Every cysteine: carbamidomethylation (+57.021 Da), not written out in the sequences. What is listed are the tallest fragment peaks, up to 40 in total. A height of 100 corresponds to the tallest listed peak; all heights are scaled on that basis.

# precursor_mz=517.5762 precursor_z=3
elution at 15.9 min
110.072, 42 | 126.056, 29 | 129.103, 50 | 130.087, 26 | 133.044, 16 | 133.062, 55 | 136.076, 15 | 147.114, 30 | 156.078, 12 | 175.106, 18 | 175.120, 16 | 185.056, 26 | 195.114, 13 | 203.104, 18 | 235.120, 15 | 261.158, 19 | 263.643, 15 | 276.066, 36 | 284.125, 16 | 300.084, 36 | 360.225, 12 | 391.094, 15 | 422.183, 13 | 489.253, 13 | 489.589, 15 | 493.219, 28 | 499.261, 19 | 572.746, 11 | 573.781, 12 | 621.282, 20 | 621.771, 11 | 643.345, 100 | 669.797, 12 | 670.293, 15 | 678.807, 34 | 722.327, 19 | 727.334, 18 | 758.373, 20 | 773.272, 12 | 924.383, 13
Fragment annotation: {"110.072": "H immonium", "133.044": "C(cam) immonium", "175.120": "y(1)", "195.114": "b(2)", "263.643": "b(5)²⁺", "422.183": "y(3)", "493.219": "y(4)", "572.746": "y(10)-H2O²⁺", "621.282": "y(5)", "621.771": "y(11)-NH3²⁺", "669.797": "y(12)-H2O²⁺", "670.293": "y(12)-NH3²⁺", "678.807": "y(12)²⁺", "722.327": "y(6)", "727.334": "y(13)²⁺", "924.383": "y(8)"}
Candidate: PPPPHTSDTQACSR
Match confidence: 99%
Lower-ranked matches: none
Modifications: only the fixed ones
Formula: C63H99N21O23S
Intensity explained: 32%
From protein: Protein cordon-bleu (COBL, O75128)
Protein's organism: Homo sapiens
Neutral mass: 1549.707 Da

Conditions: Biological source: Homo sapiens. Sample details: method: Q Exactive, LC-MS/MS. Peptide fragmentation: HCD.